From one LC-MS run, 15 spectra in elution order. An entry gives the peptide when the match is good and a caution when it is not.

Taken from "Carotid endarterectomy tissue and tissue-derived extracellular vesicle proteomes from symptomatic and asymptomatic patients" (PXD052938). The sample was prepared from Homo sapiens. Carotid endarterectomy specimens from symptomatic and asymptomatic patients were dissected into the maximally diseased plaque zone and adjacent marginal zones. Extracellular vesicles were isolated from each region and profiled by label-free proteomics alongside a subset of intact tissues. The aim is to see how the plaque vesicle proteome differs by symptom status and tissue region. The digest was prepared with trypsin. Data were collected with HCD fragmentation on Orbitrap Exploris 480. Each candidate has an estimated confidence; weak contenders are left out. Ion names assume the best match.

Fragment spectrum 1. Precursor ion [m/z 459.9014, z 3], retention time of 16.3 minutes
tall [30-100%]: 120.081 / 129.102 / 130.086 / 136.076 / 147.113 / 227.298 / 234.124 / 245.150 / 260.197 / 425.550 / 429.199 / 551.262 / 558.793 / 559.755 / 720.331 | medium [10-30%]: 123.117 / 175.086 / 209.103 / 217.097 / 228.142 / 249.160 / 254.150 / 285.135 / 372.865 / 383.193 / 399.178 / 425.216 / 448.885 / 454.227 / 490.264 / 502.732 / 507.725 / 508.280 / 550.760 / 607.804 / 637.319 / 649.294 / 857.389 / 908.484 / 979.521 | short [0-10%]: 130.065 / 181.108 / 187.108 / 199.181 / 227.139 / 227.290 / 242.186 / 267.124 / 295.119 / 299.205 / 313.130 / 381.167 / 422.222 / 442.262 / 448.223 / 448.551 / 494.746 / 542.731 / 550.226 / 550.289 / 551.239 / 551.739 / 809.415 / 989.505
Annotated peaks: y1 147.113 | y2 260.197 | y6 809.415 | y7 908.484 | y8 979.521 | y8^2 490.264 | y9^2 558.793 | y9^3 372.865 | b3 399.178 | b9^2 559.755 | y1-H2O 129.102 | y1-NH3 130.086 | y2-H2O 242.186 | b3-H2O 381.167 | b9-NH3^2 551.239 | a2 234.124 | precursor-NH3^3 454.227 | internal-HA-CO 181.108 | internal-HA 209.103 | internal-FH 285.135 | internal-YRDD 550.226 | immonium F 120.081 | immonium Y 136.076
Top hit: NFHAVYRDDLK
Posterior probability: 0.99
Alternatives: none close
Modifications: none
Formula: C62H92N18O18
Calculated mass: 1376.6837 Da
Matched intensity: 50%
Protein's organism: Homo sapiens
Specificity: one end was not made by the enzyme

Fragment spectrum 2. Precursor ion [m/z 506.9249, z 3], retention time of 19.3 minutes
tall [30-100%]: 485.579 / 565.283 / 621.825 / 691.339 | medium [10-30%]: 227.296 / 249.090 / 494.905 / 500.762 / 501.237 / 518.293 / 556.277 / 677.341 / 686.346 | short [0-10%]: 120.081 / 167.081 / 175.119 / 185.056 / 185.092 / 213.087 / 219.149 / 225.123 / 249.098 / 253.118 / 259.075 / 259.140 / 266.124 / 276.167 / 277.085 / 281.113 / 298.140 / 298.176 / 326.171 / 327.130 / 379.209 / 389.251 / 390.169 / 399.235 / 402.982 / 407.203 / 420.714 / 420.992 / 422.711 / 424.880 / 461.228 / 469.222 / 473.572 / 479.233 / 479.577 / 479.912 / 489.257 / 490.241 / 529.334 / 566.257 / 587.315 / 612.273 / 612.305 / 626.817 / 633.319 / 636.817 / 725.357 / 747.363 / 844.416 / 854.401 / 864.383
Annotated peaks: nothing assigned
Top hit: unknown

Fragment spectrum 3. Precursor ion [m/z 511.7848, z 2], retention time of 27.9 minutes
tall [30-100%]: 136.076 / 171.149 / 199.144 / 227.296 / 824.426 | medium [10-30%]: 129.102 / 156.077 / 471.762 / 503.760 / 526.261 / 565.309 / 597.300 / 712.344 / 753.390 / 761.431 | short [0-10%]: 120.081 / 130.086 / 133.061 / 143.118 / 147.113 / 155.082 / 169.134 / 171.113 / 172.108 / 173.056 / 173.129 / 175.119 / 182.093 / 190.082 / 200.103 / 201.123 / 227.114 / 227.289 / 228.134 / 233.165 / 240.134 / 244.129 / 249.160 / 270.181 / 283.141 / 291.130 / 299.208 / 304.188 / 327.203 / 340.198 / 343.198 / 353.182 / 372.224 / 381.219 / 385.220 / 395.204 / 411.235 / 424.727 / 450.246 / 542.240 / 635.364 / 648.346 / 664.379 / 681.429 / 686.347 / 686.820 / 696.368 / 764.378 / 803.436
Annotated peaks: y1 175.119 | y4 565.309 | y5 664.379 | b7^2 424.727 | y3-NH3 385.220 | b2-H2O 240.134 | immonium Y 136.076
Top hit: KETVYNLR
Posterior probability: 0.50
Alternatives: none close

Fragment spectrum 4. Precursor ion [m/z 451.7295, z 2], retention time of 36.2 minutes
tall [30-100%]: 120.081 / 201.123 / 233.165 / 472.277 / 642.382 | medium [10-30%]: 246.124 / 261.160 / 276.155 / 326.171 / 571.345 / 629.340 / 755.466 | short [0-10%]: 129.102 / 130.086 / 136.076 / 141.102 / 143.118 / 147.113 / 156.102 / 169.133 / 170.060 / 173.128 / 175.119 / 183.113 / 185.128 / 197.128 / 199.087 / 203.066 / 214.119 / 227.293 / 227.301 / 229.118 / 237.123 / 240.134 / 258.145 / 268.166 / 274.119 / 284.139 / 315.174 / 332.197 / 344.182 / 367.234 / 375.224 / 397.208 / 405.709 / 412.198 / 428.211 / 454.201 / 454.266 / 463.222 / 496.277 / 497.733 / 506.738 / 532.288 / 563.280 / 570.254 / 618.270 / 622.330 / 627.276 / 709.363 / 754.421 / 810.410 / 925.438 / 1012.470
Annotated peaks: nothing assigned
Top hit: unidentified

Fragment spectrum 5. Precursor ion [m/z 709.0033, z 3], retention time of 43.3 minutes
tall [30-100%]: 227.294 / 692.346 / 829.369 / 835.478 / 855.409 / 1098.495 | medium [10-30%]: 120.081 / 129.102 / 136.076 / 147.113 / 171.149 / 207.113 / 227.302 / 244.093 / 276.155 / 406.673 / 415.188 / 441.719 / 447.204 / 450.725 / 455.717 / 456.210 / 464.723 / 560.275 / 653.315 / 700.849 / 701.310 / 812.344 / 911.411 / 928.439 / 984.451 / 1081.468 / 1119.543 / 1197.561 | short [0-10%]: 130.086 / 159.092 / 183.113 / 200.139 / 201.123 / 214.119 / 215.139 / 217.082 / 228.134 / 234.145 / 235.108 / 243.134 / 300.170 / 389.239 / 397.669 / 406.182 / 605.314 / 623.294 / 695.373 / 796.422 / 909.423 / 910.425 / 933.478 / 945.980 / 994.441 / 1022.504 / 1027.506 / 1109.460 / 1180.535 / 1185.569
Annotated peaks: y1 147.113 | y2 276.155 | y3 389.239 | y5 605.314 | y6 692.346 | y7 855.409 | y8 984.451 | y9 1098.495 | y10 1197.561 | b2 228.134 | b7 829.369 | b7^2 415.188 | b8 928.439 | b8^2 464.723 | b9 1027.506 | y1-H2O 129.102 | y1-NH3 130.086 | y9-NH3 1081.468 | y10-NH3 1180.535 | b7-NH3 812.344 | b7-H2O^2 406.182 | b7-NH3^2 406.673 | b8-H2O 910.425 | b8-NH3 911.411 | b8-H2O^2 455.717 | b8-NH3^2 456.210 | a2 200.139 | internal-NV 214.119 | internal-EL-CO 215.139 | internal-SE 217.082 | internal-EL 243.134 | internal-EN 244.093 | immonium Y 136.076
Top hit: QVKDN[+0.9840]ENVVNEYSSELEK
Posterior probability: 0.50
Alternatives: QVKDNEN[+0.9840]VVNEYSSELEK [0.45]
Positional isomers that this scan does not fully resolve.
Protein's organism: Homo sapiens

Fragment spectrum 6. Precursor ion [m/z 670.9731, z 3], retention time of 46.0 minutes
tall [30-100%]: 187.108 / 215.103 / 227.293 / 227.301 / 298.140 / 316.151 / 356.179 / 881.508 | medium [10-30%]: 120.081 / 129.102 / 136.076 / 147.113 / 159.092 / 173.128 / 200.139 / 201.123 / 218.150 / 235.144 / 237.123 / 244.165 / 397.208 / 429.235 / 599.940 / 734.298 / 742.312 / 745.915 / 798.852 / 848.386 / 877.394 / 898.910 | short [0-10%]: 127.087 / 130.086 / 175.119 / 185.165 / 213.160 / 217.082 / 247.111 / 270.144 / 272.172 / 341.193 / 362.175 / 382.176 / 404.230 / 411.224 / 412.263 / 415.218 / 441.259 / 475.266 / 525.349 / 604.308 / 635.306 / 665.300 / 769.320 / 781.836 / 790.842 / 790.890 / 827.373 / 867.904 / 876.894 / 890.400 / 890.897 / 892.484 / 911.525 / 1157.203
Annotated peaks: y1 147.113 | y2 218.150 | y3 404.230 | y4 475.266 | y5 604.308 | y13^2 742.312 | y14^2 798.852 | y15^2 848.386 | y16^2 898.910 | b2 215.103 | b3 316.151 | b4 415.218 | y1-H2O 129.102 | y1-NH3 130.086 | y2-H2O 200.139 | y2-NH3 201.123 | y16-NH3^2 890.400 | b3-H2O 298.140 | b4-H2O 397.208 | a2 187.108 | precursor-NH3^3 665.300 | internal-VL-CO 185.165 | internal-VL 213.160 | immonium W 159.092 | y16-NH3^2 13C 890.897
Top hit: DVTVLQNTDGNNNEAWAK + a sodium ion in place of a proton (+21.982 Da) (site open)
Posterior probability: 0.90
Alternatives: none close
Protein's organism: Homo sapiens

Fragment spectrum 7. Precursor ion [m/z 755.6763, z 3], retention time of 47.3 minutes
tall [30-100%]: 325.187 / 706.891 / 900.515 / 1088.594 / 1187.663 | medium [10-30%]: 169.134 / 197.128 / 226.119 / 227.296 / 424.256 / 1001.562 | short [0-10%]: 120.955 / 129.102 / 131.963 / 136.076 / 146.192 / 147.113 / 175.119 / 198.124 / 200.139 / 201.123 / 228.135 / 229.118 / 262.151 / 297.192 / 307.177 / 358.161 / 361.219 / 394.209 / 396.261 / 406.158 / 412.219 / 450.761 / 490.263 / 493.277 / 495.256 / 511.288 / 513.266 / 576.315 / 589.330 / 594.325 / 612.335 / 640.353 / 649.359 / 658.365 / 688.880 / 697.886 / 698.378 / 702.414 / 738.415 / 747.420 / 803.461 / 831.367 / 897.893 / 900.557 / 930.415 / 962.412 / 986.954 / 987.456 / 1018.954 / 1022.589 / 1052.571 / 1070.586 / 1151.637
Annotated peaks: nothing assigned
Top hit: none found

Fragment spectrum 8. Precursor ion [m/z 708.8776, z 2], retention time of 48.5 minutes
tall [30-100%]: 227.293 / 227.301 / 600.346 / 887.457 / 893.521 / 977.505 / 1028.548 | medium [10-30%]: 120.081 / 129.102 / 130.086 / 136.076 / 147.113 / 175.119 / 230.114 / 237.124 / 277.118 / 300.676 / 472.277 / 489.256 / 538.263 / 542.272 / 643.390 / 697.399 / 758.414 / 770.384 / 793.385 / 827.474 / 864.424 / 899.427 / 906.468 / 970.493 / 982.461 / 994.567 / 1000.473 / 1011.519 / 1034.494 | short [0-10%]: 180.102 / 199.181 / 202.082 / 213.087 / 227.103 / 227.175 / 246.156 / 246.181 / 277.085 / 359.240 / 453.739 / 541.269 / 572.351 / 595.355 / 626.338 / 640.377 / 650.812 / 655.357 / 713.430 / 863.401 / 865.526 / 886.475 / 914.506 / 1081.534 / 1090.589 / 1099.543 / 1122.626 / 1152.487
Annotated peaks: b5 640.377 | b6 697.399 | b8 893.521 | b9 994.567 | b10 1122.626 | b11^2 626.338 | y2-H2O 277.118 | a8 865.526 | immonium F 120.081
Top hit: LREQLGPVTQEF
Posterior probability: 0.85
Alternatives: none close
Modifications: none
Formula: C63H101N17O20
Calculated mass: 1415.7409 Da
Matched intensity: 12%
Protein's organism: Homo sapiens
Specificity: one end was not made by the enzyme

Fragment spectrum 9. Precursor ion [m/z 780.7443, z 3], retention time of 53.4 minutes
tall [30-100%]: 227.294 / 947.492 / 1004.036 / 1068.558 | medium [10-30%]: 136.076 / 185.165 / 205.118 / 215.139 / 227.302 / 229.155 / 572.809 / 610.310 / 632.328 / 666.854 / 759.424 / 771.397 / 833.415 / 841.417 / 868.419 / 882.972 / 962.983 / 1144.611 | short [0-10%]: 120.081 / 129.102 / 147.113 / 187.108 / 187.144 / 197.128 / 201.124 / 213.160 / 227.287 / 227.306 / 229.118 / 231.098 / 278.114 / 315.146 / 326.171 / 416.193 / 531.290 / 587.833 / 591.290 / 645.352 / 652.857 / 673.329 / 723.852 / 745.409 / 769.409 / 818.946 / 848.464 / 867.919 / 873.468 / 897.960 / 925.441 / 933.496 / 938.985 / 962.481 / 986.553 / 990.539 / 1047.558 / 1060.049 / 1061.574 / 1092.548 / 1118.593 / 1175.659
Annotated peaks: y2 205.118 | b2 213.160 | b8 848.464 | b10 1061.574 | b10^2 531.290 | b11^2 587.833 | b14^2 769.409 | b15^2 818.946 | b16^2 882.972 | b17^2 947.492 | b18^2 1004.036 | b19^2 1068.558 | y2-H2O 187.108 | b17-NH3^2 938.985 | b19-NH3^2 1060.049 | a2 185.165 | internal-PHVQE 591.290
Top hit: VILGAHQEVNLEPHVQEIEVS
Posterior probability: 0.99
Alternatives: none close
Modifications: none
Formula: C103H166N28O34
Calculated mass: 2339.2121 Da
Matched intensity: 38%
Protein's organism: Homo sapiens
Specificity: one end was not made by the enzyme

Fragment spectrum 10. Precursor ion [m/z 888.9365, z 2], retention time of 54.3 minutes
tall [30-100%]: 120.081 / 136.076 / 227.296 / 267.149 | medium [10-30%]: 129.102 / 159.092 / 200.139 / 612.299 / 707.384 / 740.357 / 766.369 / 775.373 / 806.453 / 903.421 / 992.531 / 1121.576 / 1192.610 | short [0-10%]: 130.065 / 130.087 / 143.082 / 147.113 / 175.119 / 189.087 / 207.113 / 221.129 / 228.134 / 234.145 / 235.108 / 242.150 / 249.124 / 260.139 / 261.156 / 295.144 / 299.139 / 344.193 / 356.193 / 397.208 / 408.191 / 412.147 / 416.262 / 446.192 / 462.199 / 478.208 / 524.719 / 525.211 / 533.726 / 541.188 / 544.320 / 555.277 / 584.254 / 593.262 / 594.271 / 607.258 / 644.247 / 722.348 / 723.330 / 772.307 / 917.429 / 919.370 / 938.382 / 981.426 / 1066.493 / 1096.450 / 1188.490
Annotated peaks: y1 175.119 | y4 416.262 | y5 544.320 | y6 707.384 | y7 806.453 | y8 992.531 | y9 1121.576 | y10 1192.610 | y13^2 775.373 | b2 228.134 | b3 356.193 | y13-H2O^2 766.369 | a2 200.139 | internal-GAI 242.150 | immonium Y 136.076 | immonium W 159.092
Top hit: NLQNN[+0.9840]AEWVYQGAIR
Posterior probability: 0.55
Alternatives: NLQN[+0.9840]NAEWVYQGAIR [0.40]
Positional isomers that this scan does not fully resolve.
Protein's organism: Homo sapiens

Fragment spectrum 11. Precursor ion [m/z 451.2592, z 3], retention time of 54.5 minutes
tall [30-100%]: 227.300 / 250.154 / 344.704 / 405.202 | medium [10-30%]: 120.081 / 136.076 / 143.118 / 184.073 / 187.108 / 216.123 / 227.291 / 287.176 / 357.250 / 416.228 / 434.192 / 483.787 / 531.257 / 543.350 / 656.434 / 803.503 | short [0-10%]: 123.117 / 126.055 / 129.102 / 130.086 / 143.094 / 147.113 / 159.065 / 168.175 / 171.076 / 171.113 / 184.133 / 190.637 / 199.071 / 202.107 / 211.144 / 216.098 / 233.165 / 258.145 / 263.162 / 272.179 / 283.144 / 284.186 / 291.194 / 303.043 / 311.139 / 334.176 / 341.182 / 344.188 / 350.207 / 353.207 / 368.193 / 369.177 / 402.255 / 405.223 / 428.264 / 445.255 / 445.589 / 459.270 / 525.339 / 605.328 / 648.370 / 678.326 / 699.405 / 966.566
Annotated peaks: y1 147.113 | y3 357.250 | y4 543.350 | y4^2 272.179 | y5 656.434 | y6 803.503 | y6^2 402.255 | y7 966.566 | y7^2 483.787 | b2 216.098 | y1-H2O 129.102 | y1-NH3 130.086 | y4-H2O 525.339 | b2-NH3 199.071 | b4-H2O 368.193 | b4-NH3 369.177 | b5-H2O 531.257 | b6-H2O 678.326 | precursor-H2O^3 445.255 | internal-SGL 258.145 | internal-GLY 334.176 | immonium F 120.081 | immonium Y 136.076 | precursor-H2O^3 13C 445.589
Top hit: QSGLYFIK[+58.0055]PLK
Posterior probability: 0.75
Alternatives: none close

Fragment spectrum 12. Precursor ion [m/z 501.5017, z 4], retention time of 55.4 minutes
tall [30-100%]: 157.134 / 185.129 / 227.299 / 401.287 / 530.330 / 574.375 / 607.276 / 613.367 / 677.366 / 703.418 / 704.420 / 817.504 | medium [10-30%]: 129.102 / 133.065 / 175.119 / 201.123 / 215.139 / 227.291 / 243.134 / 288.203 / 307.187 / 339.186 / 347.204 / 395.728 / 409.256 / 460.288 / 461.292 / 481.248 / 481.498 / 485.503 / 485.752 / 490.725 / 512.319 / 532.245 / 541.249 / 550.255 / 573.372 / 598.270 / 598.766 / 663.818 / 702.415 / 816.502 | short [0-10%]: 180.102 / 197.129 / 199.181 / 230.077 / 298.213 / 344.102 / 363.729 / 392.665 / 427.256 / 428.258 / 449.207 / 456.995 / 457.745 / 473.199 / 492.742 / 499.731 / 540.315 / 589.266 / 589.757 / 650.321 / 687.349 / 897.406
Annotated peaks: y1 175.119 | y2 288.203 | y3 401.287 | y4 530.330 | y5 677.366 | y5^2 339.186 | y6^2 395.728 | b2 230.077 | b4 473.199 | b7^2 392.665 | b8 897.406 | b8^2 449.207 | b9^2 499.731 | b10^2 550.255 | b11^2 607.276 | b12^2 663.818 | y4-H2O 512.319 | y5-CH4SO 613.367 | y5-CH4SO^2 307.187 | y6-CH4SO^2 363.729 | b9-H2O^2 490.725 | b10-H2O^2 541.249 | b11-H2O^2 598.270 | b11-NH3^2 598.766 | precursor-CH4SO^4 485.503 | precursor-CH4SO^4 13C 485.752
Top hit: N[+0.9840]NKDSHSLTTNIM[+15.9949]EILR
Posterior probability: 0.60
Alternatives: NN[+0.9840]KDSHSLTTNIM[+15.9949]EILR [0.35]
Positional isomers that this scan does not fully resolve.
Protein's organism: Homo sapiens

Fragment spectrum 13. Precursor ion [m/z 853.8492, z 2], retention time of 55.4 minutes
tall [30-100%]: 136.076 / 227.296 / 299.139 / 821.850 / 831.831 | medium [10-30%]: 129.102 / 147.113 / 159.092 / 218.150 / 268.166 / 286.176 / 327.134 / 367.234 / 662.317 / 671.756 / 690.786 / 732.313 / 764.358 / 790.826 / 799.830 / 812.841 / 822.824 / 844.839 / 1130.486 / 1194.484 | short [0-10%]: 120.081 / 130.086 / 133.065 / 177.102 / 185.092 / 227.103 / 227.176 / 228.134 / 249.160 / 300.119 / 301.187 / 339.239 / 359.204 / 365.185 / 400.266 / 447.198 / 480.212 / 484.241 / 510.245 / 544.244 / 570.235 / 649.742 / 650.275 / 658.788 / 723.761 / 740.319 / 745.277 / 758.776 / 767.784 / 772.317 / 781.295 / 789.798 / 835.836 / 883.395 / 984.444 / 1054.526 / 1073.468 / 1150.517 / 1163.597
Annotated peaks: y1 147.113 | y2 218.150 | y3 365.185 | y10 1194.484 | y11^2 690.786 | y12^2 772.317 | b2 327.134 | b4 570.235 | y1-H2O 129.102 | y1-NH3 130.086 | y3-CH4SO 301.187 | y9-CH4SO 1073.468 | y10-CH4SO 1130.486 | y11-CH4SO^2 658.788 | y12-CH4SO^2 740.319 | a2 299.139 | precursor-CH4SO^2 821.850 | precursor-H2O^2 844.839 | immonium Y 136.076 | immonium W 159.092
Top hit: YYWGGQYTWDM[+15.9949]AK with a sodium ion in place of a proton (+21.982 Da); the site is not settled
Posterior probability: 0.90
Alternatives: none close
Protein's organism: Homo sapiens

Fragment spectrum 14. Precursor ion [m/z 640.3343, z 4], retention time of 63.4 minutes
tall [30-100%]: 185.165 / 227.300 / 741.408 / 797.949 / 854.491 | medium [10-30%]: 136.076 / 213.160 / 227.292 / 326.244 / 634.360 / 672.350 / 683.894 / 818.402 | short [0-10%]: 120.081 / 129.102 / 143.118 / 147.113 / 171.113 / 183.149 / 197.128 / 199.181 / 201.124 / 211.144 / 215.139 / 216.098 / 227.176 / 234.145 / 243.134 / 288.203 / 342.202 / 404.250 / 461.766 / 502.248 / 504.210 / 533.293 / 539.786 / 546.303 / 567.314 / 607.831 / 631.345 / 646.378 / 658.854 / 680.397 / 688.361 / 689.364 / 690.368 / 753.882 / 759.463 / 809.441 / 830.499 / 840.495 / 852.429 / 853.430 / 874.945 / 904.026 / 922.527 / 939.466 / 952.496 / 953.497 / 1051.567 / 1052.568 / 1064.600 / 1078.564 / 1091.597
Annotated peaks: y1 147.113 | y2 234.145 | y4 404.250 | y5 567.314 | y6 680.397 | y7 809.441 | y8 922.527 | y8^2 461.766 | y9 1051.567 | b11^2 607.831 | b12^2 672.350 | b13^2 753.882 | b14^2 818.402 | b15^2 874.945 | b16^2 939.466 | y1-H2O 129.102 | immonium Y 136.076 | y9 13C 1052.568
Top hit: TRDITGLREATEYEIELYGISK at M+1
Posterior probability: 0.90
Alternatives: none close
Modifications: none
Formula: C112H181N29O39
Calculated mass: 2556.3071 Da
Matched intensity: 19%
Protein's organism: Homo sapiens

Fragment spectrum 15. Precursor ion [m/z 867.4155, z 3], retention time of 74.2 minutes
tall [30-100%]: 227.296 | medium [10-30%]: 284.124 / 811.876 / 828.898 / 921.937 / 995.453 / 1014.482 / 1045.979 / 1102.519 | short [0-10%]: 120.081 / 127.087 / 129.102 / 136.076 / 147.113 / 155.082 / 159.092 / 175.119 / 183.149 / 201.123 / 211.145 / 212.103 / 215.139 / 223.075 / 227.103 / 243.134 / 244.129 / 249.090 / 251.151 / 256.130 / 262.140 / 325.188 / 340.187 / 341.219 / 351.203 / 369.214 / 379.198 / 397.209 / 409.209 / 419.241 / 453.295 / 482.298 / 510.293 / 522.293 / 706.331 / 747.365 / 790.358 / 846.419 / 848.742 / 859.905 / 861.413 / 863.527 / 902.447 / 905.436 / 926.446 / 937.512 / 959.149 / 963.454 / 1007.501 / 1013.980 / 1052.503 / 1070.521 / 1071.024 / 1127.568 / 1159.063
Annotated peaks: y1 147.113 | y2 262.140 | y3 409.209 | y4 522.293 | y13^2 747.365 | y15^2 921.937 | y16^2 995.453 | y17^2 1045.979 | y18^2 1102.519 | y19^2 1159.063 | b2 155.082 | b3 284.124 | b4 397.209 | b5 510.293 | y1-H2O 129.102 | y2-H2O 244.129 | y16-CH4SO^2 963.454 | y17-CH4SO^2 1013.980 | y18-CH4SO^2 1070.521 | b4-H2O 379.198 | a2 127.087 | a3 256.130 | a4 369.214 | a5 482.298 | precursor-H2O^3 861.413 | internal-PEL 340.187 | immonium F 120.081 | immonium W 159.092 | y17-CH4SO^2 13C 1014.482 | y18-CH4SO^2 13C 1071.024
Top hit: GPELLTM[+15.9949]W[+15.9949]FGESEANVREIFDK
Posterior probability: 0.25
Alternatives: none close